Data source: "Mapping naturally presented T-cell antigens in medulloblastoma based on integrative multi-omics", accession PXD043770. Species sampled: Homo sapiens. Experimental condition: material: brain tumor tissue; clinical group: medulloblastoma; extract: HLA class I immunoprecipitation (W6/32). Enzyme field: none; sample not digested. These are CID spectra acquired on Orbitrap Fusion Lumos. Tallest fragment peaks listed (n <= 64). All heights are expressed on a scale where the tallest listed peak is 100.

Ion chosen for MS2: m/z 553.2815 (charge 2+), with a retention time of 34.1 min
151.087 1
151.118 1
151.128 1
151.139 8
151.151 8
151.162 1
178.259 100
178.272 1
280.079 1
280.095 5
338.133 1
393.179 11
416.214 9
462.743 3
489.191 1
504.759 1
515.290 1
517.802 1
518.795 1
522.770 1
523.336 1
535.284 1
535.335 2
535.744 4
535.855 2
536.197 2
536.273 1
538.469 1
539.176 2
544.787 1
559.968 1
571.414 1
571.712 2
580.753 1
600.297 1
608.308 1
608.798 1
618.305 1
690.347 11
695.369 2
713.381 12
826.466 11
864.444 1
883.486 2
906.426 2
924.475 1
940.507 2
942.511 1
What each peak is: [(280.095, "y3"), (393.179, "y4"), (690.347, "y7"), (906.426, "y9"), (416.214, "b4"), (600.297, "b6"), (713.381, "b7"), (826.466, "b8"), (883.486, "b9"), (940.507, "b10"), (695.369, "b7-H2O")]
Potential peptides:
1. AKTDPSILGGM(ox) [almost certain]
Modifications: oxidation on M11; Molecular formula: C46H80N12O17S; Calculated mass: 1104.5485 Da; Precursor neutral mass: 1104.548 Da; Order not shown by the fragments: A1-K2, T3-D4, P5-S6